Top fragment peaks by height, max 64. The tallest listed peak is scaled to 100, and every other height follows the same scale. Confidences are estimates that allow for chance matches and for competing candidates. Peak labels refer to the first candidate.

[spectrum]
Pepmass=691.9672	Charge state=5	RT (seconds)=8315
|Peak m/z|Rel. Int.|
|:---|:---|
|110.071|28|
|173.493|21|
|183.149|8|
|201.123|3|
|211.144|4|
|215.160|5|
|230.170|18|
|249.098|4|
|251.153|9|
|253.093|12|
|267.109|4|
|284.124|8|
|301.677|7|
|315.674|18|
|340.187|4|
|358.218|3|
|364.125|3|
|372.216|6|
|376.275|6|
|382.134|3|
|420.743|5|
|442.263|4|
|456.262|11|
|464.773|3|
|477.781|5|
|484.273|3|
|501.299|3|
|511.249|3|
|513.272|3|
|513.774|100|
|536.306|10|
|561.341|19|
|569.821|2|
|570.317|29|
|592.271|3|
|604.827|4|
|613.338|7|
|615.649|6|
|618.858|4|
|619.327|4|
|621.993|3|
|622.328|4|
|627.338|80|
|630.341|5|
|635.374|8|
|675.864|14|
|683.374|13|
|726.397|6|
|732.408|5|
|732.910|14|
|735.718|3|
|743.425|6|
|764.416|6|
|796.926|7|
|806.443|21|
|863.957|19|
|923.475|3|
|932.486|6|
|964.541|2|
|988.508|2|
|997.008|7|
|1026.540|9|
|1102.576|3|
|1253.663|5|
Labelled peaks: 513.774 [b7^2] | 627.338 [b9^2] | 570.317 [b8^2] | 110.071 [imm. H] | 806.443 [y9^2] | 863.957 [y10^2] | 561.341 [y5^2] | 230.170 [whole tag] | 315.674 [b3^2] | 675.864 [b10^2] | 732.910 [y8^2] | 683.374 [y7^2] | 253.093 [internal HD] | 456.262 [b6^2] | 536.306 [y2] | 251.153 [b2^2] | 1026.540 [b7] | 183.149 [internal LP-28] | 635.374 [y3] | 284.124 [internal PAD] | 997.008 [y12^2] | 796.926 [b12^2] | 932.486 [y11^2] | 376.275 [y1] | 372.216 [b4^2] | 743.425 [b4] | 726.397 [b4-17] | 615.649 [b14^3] | 764.416 [y4] | 1253.663 [b9] | 732.408 [b11^2] | 420.743 [b5^2] | 630.341 [b3] | 267.109 [internal EH] | 249.098 [internal EH-18] | 340.187 [internal ELP] | 618.858 [y6^2] | 211.144 [internal LP] | 622.328 [y11^3 13C] | 501.299 [b2] | 511.249 [internal PADLN] | 621.993 [y11^3] | 364.125 [internal EHD-18] | 592.271 [internal PLEHD] | 484.273 [b2-17] | 382.134 [internal EHD] | 923.475 [y11-18^2]
Leading candidate: (+229.16)-RDELPADLNPLEHDFVEDK(+229.16)EVC(+57.02)K(+229.16)
Probability correct: 99%
Other possibilities: none in contention
Cleavages seen: 21 of 22 | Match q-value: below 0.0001 | Neutral mass: 3454.800 Da | Order not fixed by the main ion series: R1-D2

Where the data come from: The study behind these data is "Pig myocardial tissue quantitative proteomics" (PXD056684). Organism(s): Sus scrofa domesticus. Proteins were proteolysed with trypsin. Acquisition: HCD on Orbitrap Fusion.